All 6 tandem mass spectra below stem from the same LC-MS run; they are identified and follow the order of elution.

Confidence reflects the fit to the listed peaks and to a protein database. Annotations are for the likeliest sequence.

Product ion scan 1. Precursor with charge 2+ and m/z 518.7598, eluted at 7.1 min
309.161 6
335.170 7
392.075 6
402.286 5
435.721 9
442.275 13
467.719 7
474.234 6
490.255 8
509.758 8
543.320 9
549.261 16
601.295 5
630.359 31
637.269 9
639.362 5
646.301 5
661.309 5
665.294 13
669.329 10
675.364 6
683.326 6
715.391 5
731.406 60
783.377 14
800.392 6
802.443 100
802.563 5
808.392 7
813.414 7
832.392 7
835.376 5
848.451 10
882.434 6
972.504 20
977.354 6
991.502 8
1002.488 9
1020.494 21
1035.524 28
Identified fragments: 442.275 -> y4, 543.320 -> y5, 630.359 -> y6, 731.406 -> y7, 802.443 -> y8, 509.758 -> precursor-H2O++
Potential peptides:
#1 SM[+15.9949]ATSTPVAR: 0.99

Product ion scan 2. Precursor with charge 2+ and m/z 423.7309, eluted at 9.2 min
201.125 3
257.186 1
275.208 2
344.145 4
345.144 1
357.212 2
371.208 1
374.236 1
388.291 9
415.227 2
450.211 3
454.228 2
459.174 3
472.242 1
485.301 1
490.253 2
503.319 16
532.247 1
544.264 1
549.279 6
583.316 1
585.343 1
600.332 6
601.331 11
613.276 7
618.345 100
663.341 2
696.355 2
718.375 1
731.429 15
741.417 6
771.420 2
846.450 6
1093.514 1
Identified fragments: 275.208 -> y2, 388.291 -> y3, 503.319 -> y4, 618.345 -> y5, 731.429 -> y6, 344.145 -> b3, 459.174 -> b4, 600.332 -> y5-H2O, 357.212 -> y6-H2O++, 201.125 -> a2, 472.242 -> internal-DDLK
Potential peptides:
#1 DLDDLKK: 0.98

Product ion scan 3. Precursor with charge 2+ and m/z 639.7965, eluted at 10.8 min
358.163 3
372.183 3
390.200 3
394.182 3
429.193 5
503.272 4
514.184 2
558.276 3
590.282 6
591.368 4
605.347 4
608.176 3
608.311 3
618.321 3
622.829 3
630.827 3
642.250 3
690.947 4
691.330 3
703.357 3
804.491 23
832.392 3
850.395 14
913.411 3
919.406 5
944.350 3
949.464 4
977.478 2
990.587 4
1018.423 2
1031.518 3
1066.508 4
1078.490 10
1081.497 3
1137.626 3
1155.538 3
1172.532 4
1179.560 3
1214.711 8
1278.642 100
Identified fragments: 390.200 -> y3, 590.282 -> y5, 703.357 -> y6, 850.395 -> y7, 949.464 -> y8, 1078.490 -> y9, 429.193 -> b4, 1018.423 -> b9, 372.183 -> y3-H2O, 832.392 -> y7-H2O
Potential peptides:
#1 AEEVM[+15.9949]LAEENK: 0.99

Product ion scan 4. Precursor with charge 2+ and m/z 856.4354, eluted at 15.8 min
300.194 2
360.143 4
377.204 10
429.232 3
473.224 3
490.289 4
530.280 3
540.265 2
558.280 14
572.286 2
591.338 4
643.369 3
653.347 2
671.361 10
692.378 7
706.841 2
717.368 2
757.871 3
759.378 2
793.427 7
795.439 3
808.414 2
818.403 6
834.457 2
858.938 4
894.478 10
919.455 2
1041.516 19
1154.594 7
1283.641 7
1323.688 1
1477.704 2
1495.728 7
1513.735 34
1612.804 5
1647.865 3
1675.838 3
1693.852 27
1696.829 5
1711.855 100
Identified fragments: 377.204 -> y3, 490.289 -> y4, 591.338 -> y5, 692.378 -> y6, 793.427 -> y7, 894.478 -> y8, 1041.516 -> y9, 1154.594 -> y10, 1283.641 -> y11, 706.841 -> y12++, 1513.735 -> y13, 1612.804 -> y14, 300.194 -> b3, 429.232 -> b4, 558.280 -> b5, 671.361 -> b6, 818.403 -> b7, 919.455 -> b8, 1495.728 -> y13-H2O, 540.265 -> b5-H2O, 653.347 -> b6-H2O, 530.280 -> a5, 643.369 -> a6, 360.143 -> internal-TEE, 473.224 -> internal-TEEI
Potential peptides:
#1 VVTEEIM[+15.9949]TTTTITEK: 0.99

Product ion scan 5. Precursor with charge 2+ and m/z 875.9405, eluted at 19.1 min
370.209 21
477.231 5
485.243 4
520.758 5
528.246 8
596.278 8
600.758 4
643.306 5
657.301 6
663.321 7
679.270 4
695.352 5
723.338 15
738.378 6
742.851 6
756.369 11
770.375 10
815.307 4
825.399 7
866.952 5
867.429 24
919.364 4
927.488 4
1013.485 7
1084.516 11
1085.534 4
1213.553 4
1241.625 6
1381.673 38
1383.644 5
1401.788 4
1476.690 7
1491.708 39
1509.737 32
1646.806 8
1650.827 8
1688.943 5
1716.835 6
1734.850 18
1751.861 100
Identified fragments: 528.246 -> y4, 657.301 -> y5, 770.375 -> y6, 1013.485 -> y9, 1084.516 -> y10, 1381.673 -> y13, 1509.737 -> y14, 370.209 -> b3, 738.378 -> b7, 825.399 -> b8, 1491.708 -> y14-H2O, 867.429 -> precursor-NH3++, 477.231 -> internal-LEYA
Potential peptides:
#1 LQQPEAASGVLEYAM[+15.9949]K: 0.99

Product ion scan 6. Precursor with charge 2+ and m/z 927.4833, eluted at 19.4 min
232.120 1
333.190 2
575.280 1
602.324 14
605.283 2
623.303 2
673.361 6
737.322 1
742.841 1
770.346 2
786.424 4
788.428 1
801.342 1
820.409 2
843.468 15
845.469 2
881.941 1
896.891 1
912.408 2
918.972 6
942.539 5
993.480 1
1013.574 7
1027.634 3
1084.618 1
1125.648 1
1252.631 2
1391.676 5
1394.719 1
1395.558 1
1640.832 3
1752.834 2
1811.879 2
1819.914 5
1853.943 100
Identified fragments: 333.190 -> y3, 602.324 -> y6, 673.361 -> y7, 843.468 -> y9, 942.539 -> y10, 1013.574 -> y11, 1084.618 -> y12, 1394.719 -> y14, 820.409 -> y17++, 623.303 -> b6, 770.346 -> b7, 912.408 -> b9, 1252.631 -> b13, 605.283 -> b6-H2O, 993.480 -> b10-H2O, 918.972 -> precursor-NH3++, 1853.943 -> precursor
Potential peptides:
#1 TIGSTYM[+15.9949]AAVGLAPTAGTR: 0.90

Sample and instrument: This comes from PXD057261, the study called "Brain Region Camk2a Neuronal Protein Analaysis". The sample is from Mus musculus. Brain tissue sonicated in urea/SDS lysis buffer, lipid and nucleic acid removal, pre-clearing, enrichment of azide-labelled proteins on DBCO agarose beads, digestion, desalting; nanoElute C18 25 cm, 32 min gradient, timsTOF Pro DDA-PASEF. The sample: extract: BONCAT-labelled protein enrichment (DBCO beads). Digest: trypsin. The spectra were recorded on timsTOF Pro.